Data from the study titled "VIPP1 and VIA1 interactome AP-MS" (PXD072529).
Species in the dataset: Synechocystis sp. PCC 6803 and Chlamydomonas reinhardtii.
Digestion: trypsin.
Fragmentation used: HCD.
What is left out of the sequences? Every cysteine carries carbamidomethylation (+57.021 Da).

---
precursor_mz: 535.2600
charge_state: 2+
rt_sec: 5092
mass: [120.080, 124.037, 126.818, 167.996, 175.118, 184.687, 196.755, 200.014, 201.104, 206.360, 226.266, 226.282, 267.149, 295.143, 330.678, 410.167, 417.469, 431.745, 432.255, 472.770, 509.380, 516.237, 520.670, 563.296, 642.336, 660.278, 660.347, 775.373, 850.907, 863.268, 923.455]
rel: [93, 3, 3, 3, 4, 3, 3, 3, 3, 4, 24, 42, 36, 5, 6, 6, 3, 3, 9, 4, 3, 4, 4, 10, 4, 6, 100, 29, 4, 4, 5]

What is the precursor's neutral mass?
Multiplying (m/z − 1.00728) by 2 gives a neutral mass of 1068.505 Da.

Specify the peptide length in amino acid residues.
Its length is 9 residues.

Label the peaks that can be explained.
175.118 (y1 +R), 432.255 (y4 +GLS), 563.296 (y5 +M), 660.347 (y6 +P), 330.678 (y6^2+), 775.373 (y7 +D), 295.143 (b2 +FF), 410.167 (b3 +D), 642.336 (y6-18), 267.149 (a2), 120.080 (F immonium)

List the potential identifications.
{"FFDPMGLSR": "99%"}

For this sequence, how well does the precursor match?
The computed m/z is 535.2604; the error is therefore -0.8 ppm.

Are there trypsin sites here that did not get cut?
Count: 0.

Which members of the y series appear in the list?
y1, y4, y5, y6 and y7.

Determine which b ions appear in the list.
b2 and b3.